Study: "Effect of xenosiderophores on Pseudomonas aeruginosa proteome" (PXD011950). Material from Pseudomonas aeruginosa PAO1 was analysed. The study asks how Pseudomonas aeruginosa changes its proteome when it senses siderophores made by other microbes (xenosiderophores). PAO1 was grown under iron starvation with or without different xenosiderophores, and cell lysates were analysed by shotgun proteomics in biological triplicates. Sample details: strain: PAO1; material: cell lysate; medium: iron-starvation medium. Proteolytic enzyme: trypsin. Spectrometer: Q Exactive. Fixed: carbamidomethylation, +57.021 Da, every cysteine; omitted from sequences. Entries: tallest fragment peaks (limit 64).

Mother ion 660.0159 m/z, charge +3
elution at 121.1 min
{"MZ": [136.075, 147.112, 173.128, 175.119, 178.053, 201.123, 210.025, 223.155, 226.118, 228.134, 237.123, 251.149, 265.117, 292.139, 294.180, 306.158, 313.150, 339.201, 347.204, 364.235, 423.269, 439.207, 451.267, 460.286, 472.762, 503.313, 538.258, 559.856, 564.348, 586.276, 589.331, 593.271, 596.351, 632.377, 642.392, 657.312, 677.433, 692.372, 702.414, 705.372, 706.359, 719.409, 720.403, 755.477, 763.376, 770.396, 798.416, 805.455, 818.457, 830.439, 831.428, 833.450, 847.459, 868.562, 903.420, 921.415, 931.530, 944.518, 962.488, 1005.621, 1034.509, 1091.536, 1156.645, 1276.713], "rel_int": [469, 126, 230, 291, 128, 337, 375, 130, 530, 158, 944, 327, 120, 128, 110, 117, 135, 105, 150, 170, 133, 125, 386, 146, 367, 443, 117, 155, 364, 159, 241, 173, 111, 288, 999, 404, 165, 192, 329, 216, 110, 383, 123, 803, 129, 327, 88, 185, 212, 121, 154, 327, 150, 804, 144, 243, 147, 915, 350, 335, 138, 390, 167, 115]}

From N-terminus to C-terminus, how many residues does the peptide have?
It has 17 residues.

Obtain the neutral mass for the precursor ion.
First m/z − 1.00728, then × 3: 1977.026 Da.

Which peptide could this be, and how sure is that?
TYPGHFFALPQSPQLFK
P(correct): 99%

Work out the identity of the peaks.
* 136.075 = Y immonium
* 147.112 = y1
* 237.123 = a2
* 265.117 = b2
* 292.139 = internal PGH
* 294.180 = y2
* 313.150 = internal PQS
* 339.201 = internal LPQ
* 439.207 = internal PGHF
* 472.762 = y8++
* 538.258 = internal PQSPQ
* 586.276 = internal PGHFF
* 632.377 = y5
* 657.312 = internal PGHFFA
* 719.409 = y6
* 830.439 = y7-NH3
* 847.459 = y7
* 903.420 = b8-H2O
* 921.415 = b8
* 944.518 = y8
* 1034.509 = b9

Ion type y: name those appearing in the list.
y1, y2, y5, y6, y7 and y8.

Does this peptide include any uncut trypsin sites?
No site was missed.